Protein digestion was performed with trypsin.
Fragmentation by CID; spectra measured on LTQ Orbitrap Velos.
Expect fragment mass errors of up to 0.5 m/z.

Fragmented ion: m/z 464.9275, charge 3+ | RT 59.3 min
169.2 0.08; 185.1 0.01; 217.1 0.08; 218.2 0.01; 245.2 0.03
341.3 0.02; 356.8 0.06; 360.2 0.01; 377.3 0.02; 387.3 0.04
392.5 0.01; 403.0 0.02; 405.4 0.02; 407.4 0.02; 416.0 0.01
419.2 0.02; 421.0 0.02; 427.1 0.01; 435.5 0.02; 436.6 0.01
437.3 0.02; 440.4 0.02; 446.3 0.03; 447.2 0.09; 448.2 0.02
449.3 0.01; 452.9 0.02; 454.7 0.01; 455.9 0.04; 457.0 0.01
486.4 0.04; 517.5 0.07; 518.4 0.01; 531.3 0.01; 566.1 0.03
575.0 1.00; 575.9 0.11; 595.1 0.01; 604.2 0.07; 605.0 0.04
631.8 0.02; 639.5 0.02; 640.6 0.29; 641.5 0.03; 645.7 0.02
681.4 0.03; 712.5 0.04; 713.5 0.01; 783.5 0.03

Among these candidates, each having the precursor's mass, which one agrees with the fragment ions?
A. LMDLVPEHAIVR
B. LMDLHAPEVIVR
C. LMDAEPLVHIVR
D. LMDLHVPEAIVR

The answer is B, LMDLHAPEVIVR. The counts of b and y ions that match are 7 for A, 14 for B, 6 for C and 8 for D.

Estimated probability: 0.99
What each peak is: 575.0 = y10 2+, 640.6 = y11 2+, 217.1 = a2, 517.5 = y9 2+, 356.8 = y6 2+, 387.3 = y3, 712.5 = y6, 486.4 = y4, 681.4 = b6, 783.5 = y7, 245.2 = b2, 341.3 = b6 2+, 713.5 = y6 isotope